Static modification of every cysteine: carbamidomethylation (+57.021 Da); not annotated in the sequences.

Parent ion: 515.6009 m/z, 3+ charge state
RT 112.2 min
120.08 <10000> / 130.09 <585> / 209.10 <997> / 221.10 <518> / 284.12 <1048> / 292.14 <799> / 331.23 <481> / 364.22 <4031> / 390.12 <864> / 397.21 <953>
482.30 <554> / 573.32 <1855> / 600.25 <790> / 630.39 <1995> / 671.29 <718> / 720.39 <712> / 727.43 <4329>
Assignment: AHT(+79.97)PIAFPGELLAK
Assignment confidence: 99%
Lower-ranked matches: none in contention
Molecular formula: C69H110N17O21P
Precursor mass error: +0.6 ppm
Explained intensity: 97%
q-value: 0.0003
From protein: Multifunctional protein pyr-1 (pyr-1, Q18990)
Organism: Caenorhabditis elegans
Measured neutral mass: 1543.781 Da
Annotated peaks:
331.23	y_3
630.39	y_6
727.43	y_7
364.22	y_7++
209.10	b_2
390.12	b_3
600.25	b_5
671.29	b_6
130.09	y_1-NH3
292.14	b_3-H3PO4
573.32	b_6-H3PO4
720.39	b_7-H3PO4
284.12	internal-PGE
397.21	internal-PGEL
120.08	F immonium

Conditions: Taxonomy: Caenorhabditis elegans. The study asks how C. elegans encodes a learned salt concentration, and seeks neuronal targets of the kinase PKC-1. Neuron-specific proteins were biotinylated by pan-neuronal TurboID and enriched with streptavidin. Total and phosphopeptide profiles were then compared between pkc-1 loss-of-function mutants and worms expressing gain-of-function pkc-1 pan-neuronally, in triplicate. Sample conditions: material: whole animals, neuronal proteins labelled by TurboID; genotype: pan-neuronal pkc-1(A160E) gain of function; pan-neuronal TurboID; time: young adult; extract: streptavidin-enriched proteins, phosphopeptides. Proteolysis: trypsin. Fragmentation by HCD; spectra measured on Q Exactive HF.